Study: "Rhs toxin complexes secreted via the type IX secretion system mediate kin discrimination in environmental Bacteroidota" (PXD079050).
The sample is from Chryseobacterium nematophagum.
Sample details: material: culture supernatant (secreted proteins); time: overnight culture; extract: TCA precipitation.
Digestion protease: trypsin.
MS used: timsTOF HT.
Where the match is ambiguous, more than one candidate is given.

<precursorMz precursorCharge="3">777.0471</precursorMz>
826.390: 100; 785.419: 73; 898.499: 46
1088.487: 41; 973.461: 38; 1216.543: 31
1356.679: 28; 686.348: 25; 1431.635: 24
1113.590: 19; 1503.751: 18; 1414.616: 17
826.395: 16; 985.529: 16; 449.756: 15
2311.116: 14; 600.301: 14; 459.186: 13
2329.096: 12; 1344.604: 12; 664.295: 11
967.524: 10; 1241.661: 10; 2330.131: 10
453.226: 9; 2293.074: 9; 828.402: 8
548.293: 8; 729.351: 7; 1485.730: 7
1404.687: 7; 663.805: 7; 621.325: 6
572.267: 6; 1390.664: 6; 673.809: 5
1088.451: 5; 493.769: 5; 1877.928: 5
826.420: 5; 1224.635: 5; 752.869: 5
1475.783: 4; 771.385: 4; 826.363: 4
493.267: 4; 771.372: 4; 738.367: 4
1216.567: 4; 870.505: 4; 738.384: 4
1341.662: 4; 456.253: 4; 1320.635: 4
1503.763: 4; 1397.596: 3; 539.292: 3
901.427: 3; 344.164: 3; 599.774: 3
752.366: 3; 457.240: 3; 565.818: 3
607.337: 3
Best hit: GREITEVLSQQDFPEFFMR
Probability correct: 0.99
PTMs: none
Molecular formula: C104H157N27O32S
Explained intensity: 80%
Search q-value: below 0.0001
Species: Chryseobacterium nematophagum
Precursor neutral mass: 2328.119 Da
Order not fixed by the main ion series: G1-I4, T5-E6, F17-R19
Marked peaks: 449.756 b8^2+, 453.226 y3, 456.253 b4, 457.240 int LSQQ, 459.186 int SQQD, 493.267 b9^2+, 539.292 b5-H2O, 548.293 b10-H2O^2+, 599.774 y9-H2O^2+, 600.301 y4, 621.325 b11^2+, 663.805 y10-H2O^2+, 664.295 y10-NH3^2+, 686.348 b6, 729.351 y5, 752.366 b13^2+, 752.869 b13^2+ M+1, 771.372 prec-NH3^3+, 785.419 b7, 826.390 y6, 870.505 a8, 898.499 b8, 967.524 b9-H2O, 973.461 y7, 985.529 b9, 1088.487 y8, 1113.590 b10, 1216.543 y9, 1224.635 b11-NH3, 1241.661 b11, 1344.604 y10, 1356.679 b12, 1414.616 y11-NH3, 1431.635 y11, 1485.730 b13-H2O, 1503.751 b13